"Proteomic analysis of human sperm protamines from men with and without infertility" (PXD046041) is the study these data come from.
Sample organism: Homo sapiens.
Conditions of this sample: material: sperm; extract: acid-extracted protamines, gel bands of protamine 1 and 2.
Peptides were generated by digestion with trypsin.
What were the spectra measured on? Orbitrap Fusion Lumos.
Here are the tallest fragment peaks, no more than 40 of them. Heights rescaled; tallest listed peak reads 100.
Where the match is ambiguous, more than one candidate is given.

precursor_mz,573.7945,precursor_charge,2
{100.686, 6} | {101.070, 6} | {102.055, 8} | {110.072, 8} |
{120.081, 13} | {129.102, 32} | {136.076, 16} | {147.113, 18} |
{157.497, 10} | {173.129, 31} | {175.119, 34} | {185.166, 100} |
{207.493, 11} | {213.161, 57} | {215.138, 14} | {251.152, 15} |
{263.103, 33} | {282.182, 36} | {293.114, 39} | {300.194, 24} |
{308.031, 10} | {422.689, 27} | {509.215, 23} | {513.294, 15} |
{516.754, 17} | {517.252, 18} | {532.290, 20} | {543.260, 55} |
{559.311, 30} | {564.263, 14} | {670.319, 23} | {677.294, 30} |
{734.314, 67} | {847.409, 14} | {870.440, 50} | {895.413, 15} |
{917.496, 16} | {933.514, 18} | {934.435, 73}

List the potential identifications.
IVSIGPEEM(+15.99)R
Estimated confidence: confident

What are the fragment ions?
175.119 = y1, 677.294 = y5, 734.314 = y6, 847.409 = y7, 934.435 = y8, 517.252 = y9(2+), 213.161 = b2, 300.194 = b3, 670.319 = y6-CH4SO, 870.440 = y8-CH4SO, 282.182 = b3-H2O, 185.166 = a2, 102.055 = immonium E

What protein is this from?
Fibronectin type III domain-containing protein 8 (FNDC8, Q8TC99), residues 304 to 313.

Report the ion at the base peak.
The ion observed at m/z 185.166 is a2. It represents the first 2 residues (IV), charge 1+, minus CO.

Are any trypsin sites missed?
No, none.

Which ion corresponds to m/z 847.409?
m/z 847.409: y7, the last 7 residues (IGPEEMR), charge 1+.